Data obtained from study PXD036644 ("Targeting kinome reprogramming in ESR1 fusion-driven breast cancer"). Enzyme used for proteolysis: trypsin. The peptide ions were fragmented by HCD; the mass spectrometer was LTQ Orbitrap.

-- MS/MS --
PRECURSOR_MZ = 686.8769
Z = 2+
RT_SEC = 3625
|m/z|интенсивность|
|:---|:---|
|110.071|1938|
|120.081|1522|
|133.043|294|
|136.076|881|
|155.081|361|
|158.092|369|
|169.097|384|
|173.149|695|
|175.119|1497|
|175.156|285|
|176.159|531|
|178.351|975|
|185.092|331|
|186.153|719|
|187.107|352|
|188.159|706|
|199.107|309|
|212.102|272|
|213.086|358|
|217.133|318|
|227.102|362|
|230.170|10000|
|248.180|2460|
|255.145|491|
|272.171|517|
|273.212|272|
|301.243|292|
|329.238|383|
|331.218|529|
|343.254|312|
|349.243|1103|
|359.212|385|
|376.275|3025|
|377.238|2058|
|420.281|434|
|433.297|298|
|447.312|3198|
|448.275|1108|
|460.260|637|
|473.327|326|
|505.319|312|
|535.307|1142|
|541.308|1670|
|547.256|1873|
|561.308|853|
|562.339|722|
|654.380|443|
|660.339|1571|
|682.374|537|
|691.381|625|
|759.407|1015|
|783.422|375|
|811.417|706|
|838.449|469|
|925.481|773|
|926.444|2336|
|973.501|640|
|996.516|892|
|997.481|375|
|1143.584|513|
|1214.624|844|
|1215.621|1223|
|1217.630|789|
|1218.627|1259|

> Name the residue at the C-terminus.
The residue is lysine (K).

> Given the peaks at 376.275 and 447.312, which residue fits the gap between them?
The residue matching the gap of 71.037 is alanine (A), residue mass 71.037.

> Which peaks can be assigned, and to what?
120.081 imm. F
230.170 intact tag
349.243 a1
376.275 y1
377.238 b1
420.281 a2
447.312 y2
448.275 b2
535.307 b3
562.339 y3
654.380 a4
682.374 b4
691.381 y4
783.422 a5
811.417 b5
838.449 y5
925.481 y6
926.444 b6
996.516 y7
997.481 b7

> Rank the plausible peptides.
{"(tmt)-FASFEDAK(tmt)": "99%"}